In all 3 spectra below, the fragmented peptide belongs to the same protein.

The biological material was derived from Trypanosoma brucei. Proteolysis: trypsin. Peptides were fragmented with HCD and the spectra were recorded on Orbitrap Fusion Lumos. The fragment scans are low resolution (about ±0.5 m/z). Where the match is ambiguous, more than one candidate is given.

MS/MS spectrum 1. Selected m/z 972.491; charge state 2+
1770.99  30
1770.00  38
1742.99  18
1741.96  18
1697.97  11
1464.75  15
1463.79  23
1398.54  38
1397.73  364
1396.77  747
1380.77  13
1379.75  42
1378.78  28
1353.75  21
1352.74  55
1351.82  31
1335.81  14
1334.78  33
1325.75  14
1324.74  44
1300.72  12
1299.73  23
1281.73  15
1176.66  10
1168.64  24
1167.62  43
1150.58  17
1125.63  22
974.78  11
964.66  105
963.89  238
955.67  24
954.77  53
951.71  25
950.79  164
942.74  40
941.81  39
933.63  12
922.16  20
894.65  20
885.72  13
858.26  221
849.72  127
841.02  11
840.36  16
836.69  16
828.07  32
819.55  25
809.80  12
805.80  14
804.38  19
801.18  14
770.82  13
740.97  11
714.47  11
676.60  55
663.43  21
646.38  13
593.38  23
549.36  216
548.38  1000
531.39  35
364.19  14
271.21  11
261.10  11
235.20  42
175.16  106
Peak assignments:
y1	175.16
y4-NH3	531.39
y4	548.38
y4 isotope	549.36
b5	593.38
y5	663.43
y12^2+	676.60
y6	819.55
y15^2+	858.26
y16^2+	922.16
precursor-H2O^2+	963.89
b11	1125.63
b12	1281.73
y12-NH3	1334.78
y12-NH3 isotope	1335.81
y12	1351.82
b13-H2O	1378.78
b13-NH3	1379.75
b13-NH3 isotope	1380.77
b13	1396.77
b13 isotope	1397.73
y13-NH3	1463.79
y13-NH3 isotope	1464.75
b16	1770.00
b16 isotope	1770.99
Likeliest peptide: TKPHEGTGTSERDPYIR
Estimated confidence: near certain

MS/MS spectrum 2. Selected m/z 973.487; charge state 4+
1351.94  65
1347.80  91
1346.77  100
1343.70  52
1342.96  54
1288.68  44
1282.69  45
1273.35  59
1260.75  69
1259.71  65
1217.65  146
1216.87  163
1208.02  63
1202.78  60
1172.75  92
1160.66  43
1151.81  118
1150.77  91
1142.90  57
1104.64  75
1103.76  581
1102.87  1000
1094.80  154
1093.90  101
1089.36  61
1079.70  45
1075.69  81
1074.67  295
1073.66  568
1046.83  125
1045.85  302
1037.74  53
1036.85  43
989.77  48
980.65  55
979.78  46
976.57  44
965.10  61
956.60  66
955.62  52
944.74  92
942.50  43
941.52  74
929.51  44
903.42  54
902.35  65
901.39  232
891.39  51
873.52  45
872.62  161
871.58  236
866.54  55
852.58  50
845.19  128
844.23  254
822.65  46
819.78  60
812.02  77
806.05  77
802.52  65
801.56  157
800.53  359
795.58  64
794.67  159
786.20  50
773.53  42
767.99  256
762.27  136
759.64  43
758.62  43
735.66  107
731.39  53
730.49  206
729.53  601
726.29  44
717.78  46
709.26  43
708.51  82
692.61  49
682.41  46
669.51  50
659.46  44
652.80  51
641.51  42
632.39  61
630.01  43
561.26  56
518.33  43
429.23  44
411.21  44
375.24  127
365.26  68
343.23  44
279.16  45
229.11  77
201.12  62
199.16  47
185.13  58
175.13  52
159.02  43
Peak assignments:
y1	175.13
y3	375.24
y6	632.39
b6	682.41
b14^2+	708.51
y7	729.53
y7 isotope	730.49
b22^3+	735.66
b23^3+	767.99
b16^2+	794.67
y8	800.53
y8 isotope	801.56
b17^2+	844.23
y9	871.58
y9 isotope	872.62
b19^2+	944.74
y10-NH3	955.62
b10	980.65
b21^2+ or y21^2+	1045.85
y11	1073.66
y11 isotope	1074.67
b11	1079.70
b22^2+	1102.87
b12	1150.77
y12	1172.75
b24^2+	1216.87
y13	1259.71
b25^2+	1273.35
y14	1346.77
y14 isotope	1347.80
Likeliest peptide: IIC[+57.0215]GTHGAGIVAHQTAVNSSDNPMLSSVTTAAPAADLSR
Estimated confidence: near certain

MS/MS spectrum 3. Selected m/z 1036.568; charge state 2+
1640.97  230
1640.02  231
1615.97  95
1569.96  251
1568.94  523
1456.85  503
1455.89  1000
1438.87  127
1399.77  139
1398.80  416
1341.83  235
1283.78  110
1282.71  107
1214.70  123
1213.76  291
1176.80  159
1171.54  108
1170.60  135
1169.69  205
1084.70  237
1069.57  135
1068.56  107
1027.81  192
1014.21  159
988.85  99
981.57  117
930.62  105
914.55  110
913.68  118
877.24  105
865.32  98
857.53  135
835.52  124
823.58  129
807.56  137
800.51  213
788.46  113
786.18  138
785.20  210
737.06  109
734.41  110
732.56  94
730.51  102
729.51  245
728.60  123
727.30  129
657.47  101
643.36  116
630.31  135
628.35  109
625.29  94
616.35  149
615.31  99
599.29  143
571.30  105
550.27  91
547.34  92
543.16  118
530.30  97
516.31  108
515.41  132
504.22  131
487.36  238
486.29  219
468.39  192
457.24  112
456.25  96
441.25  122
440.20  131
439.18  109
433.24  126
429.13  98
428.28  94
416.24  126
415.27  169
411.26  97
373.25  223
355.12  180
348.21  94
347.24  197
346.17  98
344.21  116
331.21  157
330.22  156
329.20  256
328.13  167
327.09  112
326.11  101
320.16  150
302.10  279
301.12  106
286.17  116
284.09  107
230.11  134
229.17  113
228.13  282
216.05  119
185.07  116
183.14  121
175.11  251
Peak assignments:
y1	175.11
b3-H2O	302.10
b3	320.16
b4-H2O	415.27
b4	433.24
b5-H2O	486.29
y4	487.36
b5	504.22
b6-H2O	599.29
y5	616.35
y14^2+	728.60
y6	729.51
y6 isotope	730.51
y15^2+	785.20
y7	800.51
y17^2+	877.24
y8	913.68
y10	1084.70
y11	1213.76
y11 isotope	1214.70
y12	1341.83
y13	1398.80
y13 isotope	1399.77
y14-NH3 or b15-H2O	1438.87
y14	1455.89
y15	1568.94
y15 isotope	1569.96
y16	1640.02
y16 isotope	1640.97
Likeliest peptide: MSTLALGGQEGNLALEALKR
Estimated confidence: near certain

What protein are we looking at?
Uncharacterized protein (Tb11.47.0024, Q387C7).

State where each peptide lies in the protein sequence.
IICGTHGAGIVAHQTAVNSSDNPMLSSVTTAAPAADLSR (37-75), TKPHEGTGTSERDPYIR (76-92), MSTLALGGQEGNLALEALKR (225-244).

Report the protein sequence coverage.
Sequence coverage is 9% (76 of 874 residues).